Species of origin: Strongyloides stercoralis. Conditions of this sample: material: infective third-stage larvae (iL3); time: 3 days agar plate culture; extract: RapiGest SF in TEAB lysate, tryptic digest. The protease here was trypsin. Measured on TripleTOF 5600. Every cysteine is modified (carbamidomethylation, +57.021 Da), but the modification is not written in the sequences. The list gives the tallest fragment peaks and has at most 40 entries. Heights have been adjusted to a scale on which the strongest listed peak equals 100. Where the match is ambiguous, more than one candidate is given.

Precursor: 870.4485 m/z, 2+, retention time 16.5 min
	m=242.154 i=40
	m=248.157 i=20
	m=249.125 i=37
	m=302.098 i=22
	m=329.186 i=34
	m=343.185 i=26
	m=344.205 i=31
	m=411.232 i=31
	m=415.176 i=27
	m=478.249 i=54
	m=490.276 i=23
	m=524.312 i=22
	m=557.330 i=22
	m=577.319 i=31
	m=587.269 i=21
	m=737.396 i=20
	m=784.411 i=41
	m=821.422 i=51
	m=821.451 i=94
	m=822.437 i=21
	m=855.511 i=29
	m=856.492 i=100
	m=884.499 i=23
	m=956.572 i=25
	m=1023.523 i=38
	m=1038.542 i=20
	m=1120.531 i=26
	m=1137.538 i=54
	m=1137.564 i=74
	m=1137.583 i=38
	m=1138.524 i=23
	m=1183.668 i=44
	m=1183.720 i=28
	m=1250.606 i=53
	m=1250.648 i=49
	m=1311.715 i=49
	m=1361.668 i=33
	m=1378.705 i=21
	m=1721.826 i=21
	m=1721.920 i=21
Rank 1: FTIQLNSDPFVTETK
How sure: near certain, 99%
Close rivals: none in contention
Calculated mass: 1738.8778 Da
Precursor error: +2.7 ppm
Share of listed intensity explained: 31%
Cleavages seen: 8 of 14
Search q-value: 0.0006
Neutral mass: 1738.882 Da
Fragment ions: y_2 (248.16), b_2 (249.13), y_4 (478.25), y_5 (577.32), y_13-H2O 2+ (737.40), y_7 (821.45), y_10-NH3 (1120.53), y_10 (1137.54), y_11 (1250.61), y_12-NH3 (1361.67), y_12 (1378.71)